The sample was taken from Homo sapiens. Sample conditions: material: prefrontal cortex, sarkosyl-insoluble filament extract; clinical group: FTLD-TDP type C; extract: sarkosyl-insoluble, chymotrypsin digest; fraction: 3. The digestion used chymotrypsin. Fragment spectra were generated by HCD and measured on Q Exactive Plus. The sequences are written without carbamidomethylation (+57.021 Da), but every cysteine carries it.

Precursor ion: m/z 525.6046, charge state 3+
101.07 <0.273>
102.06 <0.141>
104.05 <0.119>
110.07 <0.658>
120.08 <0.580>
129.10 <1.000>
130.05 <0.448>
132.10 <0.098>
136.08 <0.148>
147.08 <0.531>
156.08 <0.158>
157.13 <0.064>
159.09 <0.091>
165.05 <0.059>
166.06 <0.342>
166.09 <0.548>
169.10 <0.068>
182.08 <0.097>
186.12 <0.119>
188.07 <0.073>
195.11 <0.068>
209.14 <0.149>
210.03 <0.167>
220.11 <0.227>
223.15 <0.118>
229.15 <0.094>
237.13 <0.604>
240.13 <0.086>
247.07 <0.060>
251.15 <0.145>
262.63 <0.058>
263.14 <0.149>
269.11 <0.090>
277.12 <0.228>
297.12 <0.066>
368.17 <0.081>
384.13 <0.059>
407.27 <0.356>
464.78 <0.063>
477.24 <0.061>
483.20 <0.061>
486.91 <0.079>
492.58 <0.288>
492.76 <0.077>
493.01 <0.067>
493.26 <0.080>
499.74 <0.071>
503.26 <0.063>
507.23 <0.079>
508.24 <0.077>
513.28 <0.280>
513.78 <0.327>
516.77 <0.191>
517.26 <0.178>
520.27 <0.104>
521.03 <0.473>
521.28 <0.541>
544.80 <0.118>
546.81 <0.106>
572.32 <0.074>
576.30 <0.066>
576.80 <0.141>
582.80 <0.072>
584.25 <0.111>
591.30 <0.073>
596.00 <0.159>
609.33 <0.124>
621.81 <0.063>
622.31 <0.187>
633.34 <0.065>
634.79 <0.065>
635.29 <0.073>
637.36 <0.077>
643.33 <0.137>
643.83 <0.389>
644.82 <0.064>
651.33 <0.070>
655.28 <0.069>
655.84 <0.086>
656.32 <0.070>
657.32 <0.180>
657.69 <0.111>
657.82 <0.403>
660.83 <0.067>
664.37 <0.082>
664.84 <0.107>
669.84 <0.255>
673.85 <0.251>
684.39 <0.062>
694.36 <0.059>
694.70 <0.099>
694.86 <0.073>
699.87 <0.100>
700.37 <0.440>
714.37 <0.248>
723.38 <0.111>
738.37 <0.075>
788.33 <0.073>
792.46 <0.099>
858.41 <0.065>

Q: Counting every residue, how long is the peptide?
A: The peptide is 13 residues long.

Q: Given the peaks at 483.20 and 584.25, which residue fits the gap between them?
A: Here the gap is 101.05, a match for threonine (T) with its residue mass of 101.05.

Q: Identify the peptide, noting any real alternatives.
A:
1. VHMDTAQKKLQEF 99%

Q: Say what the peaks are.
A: [(110.07, "H immonium"), (237.13, "b2"), (120.08, "F immonium"), (166.09, "y1"), (492.58, "y12^3"), (101.07, "Q immonium"), (669.84, "y11^2"), (277.12, "y2-H2O"), (209.14, "a2"), (102.06, "E immonium"), (104.05, "M immonium"), (584.25, "b5"), (546.81, "y9^2"), (520.27, "b9^2"), (792.46, "y6"), (664.37, "y5"), (368.17, "b3"), (738.37, "y12^2"), (660.83, "y11-H2O^2"), (483.20, "b4"), (384.13, "HMD internal")]